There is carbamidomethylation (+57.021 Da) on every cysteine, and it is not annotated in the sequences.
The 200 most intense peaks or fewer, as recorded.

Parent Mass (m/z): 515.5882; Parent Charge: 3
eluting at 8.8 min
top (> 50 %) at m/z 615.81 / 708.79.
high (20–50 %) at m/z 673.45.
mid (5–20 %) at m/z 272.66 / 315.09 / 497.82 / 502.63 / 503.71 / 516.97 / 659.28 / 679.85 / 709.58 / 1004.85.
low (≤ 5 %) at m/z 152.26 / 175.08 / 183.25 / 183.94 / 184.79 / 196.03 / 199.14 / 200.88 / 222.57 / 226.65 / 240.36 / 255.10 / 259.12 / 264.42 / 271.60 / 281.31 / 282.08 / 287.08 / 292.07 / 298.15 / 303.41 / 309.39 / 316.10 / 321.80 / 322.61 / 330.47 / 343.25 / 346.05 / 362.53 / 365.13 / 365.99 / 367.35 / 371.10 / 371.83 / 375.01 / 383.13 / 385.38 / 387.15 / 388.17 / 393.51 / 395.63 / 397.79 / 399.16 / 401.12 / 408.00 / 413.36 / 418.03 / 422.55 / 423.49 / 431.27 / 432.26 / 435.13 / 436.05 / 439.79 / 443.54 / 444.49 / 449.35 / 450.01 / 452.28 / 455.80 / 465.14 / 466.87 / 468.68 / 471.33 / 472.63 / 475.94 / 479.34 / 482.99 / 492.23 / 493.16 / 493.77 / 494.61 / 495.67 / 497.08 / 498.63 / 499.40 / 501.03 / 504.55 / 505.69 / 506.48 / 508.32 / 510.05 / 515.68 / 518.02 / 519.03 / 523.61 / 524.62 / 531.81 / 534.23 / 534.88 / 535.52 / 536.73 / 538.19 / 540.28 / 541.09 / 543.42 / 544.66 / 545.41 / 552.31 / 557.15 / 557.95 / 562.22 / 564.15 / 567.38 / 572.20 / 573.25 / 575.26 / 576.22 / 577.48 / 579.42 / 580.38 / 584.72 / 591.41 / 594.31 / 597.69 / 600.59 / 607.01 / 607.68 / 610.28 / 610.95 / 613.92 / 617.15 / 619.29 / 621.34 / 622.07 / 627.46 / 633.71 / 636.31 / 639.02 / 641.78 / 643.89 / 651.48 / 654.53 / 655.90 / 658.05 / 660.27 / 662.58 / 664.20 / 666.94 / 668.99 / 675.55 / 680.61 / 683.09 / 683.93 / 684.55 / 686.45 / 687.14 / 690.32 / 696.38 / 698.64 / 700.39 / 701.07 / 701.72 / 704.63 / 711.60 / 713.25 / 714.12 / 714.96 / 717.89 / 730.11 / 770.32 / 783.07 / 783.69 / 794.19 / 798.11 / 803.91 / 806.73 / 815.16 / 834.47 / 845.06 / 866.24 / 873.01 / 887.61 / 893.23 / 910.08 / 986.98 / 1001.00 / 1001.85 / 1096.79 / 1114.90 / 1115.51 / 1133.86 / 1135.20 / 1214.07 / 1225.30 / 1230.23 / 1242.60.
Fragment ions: 298.15 b3-NH3, 315.09 b3, 431.27 y3, 502.63 y8++, 541.09 b5, 615.81 y10++, 659.28 y5, 660.27 y5 isotope, 673.45 y11++, 708.79 y12++, 815.16 b7
Top hit: KADPECNADLQKR
Assignment confidence: 99%
Mods: only the fixed ones
Elemental formula: C62H105N21O23S
Calculated monoisotopic mass: 1543.7413 Da
Precursor mass error: +1.0 ppm
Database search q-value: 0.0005
Source protein: histidine kinase (C8U37_103120, A0A2T5IPI2)
Protein positions: 519-531
Species: Trichococcus patagoniensis
Precursor neutral mass: 1543.743 Da

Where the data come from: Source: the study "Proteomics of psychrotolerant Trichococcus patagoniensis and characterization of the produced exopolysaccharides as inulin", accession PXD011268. The sample was prepared from Trichococcus patagoniensis. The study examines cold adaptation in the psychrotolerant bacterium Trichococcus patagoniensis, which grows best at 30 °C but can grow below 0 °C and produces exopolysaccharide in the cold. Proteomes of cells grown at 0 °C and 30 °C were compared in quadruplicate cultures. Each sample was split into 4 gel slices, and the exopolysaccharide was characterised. The sample: strain: DSM 18806T; material: cells; treatment: growth at 30 °C; extract: French press lysate, in-gel tryptic digest; fraction: gel slice a. The digestion used trypsin. Tandem mass spectra were obtained on LTQ Orbitrap by means of CID fragmentation. Fragment m/z values are accurate only to about 0.5.